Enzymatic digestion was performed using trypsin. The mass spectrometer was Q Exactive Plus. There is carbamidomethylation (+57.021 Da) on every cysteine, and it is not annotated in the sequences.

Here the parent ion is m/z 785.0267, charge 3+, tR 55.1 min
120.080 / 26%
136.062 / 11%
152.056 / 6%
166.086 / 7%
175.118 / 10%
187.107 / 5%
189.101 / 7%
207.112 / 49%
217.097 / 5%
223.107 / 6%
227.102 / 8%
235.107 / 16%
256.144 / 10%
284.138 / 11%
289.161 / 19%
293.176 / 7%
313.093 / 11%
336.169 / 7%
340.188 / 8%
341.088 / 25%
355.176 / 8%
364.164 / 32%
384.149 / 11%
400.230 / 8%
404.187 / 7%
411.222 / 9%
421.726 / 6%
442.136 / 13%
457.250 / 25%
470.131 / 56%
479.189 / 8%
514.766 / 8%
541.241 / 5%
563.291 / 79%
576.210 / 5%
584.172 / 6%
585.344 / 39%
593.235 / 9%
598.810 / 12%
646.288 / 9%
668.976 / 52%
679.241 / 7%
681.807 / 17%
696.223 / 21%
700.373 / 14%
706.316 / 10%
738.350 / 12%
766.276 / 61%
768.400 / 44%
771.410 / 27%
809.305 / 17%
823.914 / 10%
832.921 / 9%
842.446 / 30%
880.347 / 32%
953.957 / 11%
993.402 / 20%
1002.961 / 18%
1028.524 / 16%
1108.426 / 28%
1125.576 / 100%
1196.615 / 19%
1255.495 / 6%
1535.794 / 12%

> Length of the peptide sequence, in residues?
20 residues.

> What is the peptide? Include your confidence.
SFNPY(+79.97)EPELAPWAADKGPQR (secure, 98%)

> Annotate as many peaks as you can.
120.08 imm. F | 175.12 y1 | 207.11 a2 | 217.10 b2-H2O | 227.10 int(EP) | 235.11 b2 | 256.14 int(PW-CO) | 284.14 int(PW) | 293.18 y5 2+ | 313.09 int(PY(+79.97)-CO) | 340.19 int(PEL) | 341.09 int(PY(+79.97)) | 355.18 int(APW) | 400.23 y3 | 411.22 int(PELA) | 421.73 y8 2+ | 457.25 y4 | 470.13 int(PY(+79.97)E) | 514.77 y9 2+ | 541.24 int(PWAAD) | 563.29 y10 2+ | 584.17 int(NPY(+79.97)E) | 585.34 y5 | 598.81 y11 2+ | 668.98 y17 3+ | 696.22 int(PY(+79.97)EPE) | 700.37 y6 | 768.40 y14 2+ | 771.41 y7 | 809.31 int(PY(+79.97)EPEL) | 823.91 y15-H2O 2+ | 832.92 y15 2+ | 842.45 y8 | 1002.96 y17 2+ | 1028.52 y9 | 1125.58 y10 | 1196.62 y11 | 1535.79 y14